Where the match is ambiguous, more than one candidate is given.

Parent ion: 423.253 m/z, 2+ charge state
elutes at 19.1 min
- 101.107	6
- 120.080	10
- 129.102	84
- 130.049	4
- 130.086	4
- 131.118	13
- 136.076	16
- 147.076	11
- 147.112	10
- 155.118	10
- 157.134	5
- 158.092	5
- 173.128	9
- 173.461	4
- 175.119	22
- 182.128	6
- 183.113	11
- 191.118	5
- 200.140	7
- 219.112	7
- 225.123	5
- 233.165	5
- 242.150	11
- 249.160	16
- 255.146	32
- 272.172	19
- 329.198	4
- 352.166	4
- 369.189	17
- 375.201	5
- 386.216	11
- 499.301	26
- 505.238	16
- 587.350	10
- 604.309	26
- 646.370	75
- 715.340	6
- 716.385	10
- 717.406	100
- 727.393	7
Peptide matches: {"KAFINPR": "99%"}
Molecular formula: C39H64N12O9
Calculated mass: 844.4919 Da
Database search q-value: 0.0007
Protein: Ribosome biogenesis GTPase YqeH (yqeH, D5RCM8)
Location: 359-365
Organism: Fusobacterium nucleatum
Observed mass: 844.491 Da
Ions assigned:
y1 175.119
y2 272.172
y3 386.216
y4 499.301
y5 646.370
y6 717.406
b2 200.140
y1-NH3 158.092
y2-NH3 255.146
y3-NH3 369.189
b2-H2O 182.128
b2-NH3 183.113
b3-H2O 329.198
a1 101.107
internal AF-CO 191.118
internal AF 219.112
internal FIN 375.201
F immonium 120.080

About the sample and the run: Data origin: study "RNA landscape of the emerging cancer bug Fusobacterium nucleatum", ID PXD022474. Source species: Fusobacterium nucleatum subsp. nucleatum ATCC 23726. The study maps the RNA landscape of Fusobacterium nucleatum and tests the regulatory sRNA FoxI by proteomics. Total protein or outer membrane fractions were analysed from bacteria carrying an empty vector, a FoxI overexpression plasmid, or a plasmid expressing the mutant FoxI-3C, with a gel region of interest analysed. Conditions of this sample: strain: ATCC 23726. Peptides were produced with trypsin as the protease. The instrument was Orbitrap Fusion, and the fragmentation method was HCD.